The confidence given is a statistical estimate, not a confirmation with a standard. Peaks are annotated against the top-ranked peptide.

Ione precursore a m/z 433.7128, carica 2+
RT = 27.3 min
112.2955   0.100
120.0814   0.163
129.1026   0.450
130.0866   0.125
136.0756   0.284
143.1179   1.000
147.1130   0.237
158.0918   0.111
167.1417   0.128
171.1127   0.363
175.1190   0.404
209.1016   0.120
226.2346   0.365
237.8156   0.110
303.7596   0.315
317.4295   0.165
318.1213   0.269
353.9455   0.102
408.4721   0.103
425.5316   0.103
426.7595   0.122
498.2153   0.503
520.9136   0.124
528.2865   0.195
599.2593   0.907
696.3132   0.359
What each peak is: Y immonium (136.0756) | a2 (143.1179) | y1-NH3 (158.0918) | b2 (171.1127) | y1 (175.1190) | y2-NH3 (318.1213) | y3 (498.2153) | y4 (599.2593) | y5 (696.3132)
Best hit: GIPTYC[Carbamidomethyl]R (confidence 0.95)
Mods: carbamidomethylation on C6
Formula: C37H59N11O11S
Mass error: -0.7 ppm
Intensity explained: 58%
Cleavages seen: 4 of 6
Protein's organism: Drosophila melanogaster
Order not fixed by the main ion series: G1-I2, Y5-C6

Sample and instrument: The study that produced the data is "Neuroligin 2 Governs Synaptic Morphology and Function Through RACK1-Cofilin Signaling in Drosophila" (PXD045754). The sample was taken from Drosophila melanogaster. Recorded for this sample: extract: affinity pull-down. The protease used was trypsin. These are HCD spectra acquired on Q Exactive.